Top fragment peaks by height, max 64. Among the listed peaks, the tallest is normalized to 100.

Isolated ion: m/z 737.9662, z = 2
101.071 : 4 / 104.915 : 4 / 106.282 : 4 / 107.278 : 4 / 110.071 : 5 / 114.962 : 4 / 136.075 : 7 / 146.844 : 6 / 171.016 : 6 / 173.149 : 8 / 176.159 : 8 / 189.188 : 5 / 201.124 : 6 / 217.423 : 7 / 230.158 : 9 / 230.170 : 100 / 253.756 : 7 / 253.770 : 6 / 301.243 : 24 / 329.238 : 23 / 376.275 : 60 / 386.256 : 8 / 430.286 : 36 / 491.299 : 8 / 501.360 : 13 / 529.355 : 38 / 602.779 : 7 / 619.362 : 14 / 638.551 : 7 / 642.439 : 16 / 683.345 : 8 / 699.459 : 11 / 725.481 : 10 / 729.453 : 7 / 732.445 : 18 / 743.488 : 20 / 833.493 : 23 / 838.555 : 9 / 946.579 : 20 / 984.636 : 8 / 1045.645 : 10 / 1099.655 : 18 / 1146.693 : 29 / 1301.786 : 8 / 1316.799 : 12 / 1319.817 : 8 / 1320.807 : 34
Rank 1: [TMT6plex]-VTVLTLQDK[TMT6plex] - 0.99
Modifications: a TMT 6/10/11-plex tag on the N-terminus and a TMT 6/10/11-plex tag on K9
Formula: C61[13C]8H121N13[15N]2O19
Bonds covered: 8 of 8
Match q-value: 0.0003
Order not fixed by the main ion series: none
Matched peaks: 230.17: intact tag, 376.28: y1, 529.36: b3, 430.29: b2, 1146.69: y8, 301.24: a1, 833.49: y5, 329.24: b1, 743.49: b5, 946.58: y6, 732.45: y4, 1099.66: b8, 642.44: b4, 619.36: y3, 501.36: a3, 725.48: b5-H2O, 1045.65: y7, 838.56: b6-H2O, 491.30: y2, 984.64: b7, 729.45: parent-NH3²⁺, 201.12: int. TV, 101.07: imm Q

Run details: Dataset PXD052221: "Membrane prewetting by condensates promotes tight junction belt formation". Source organism: Canis lupus familiaris. The peptides result from digestion with trypsin. What were the spectra measured on? Orbitrap Fusion Lumos.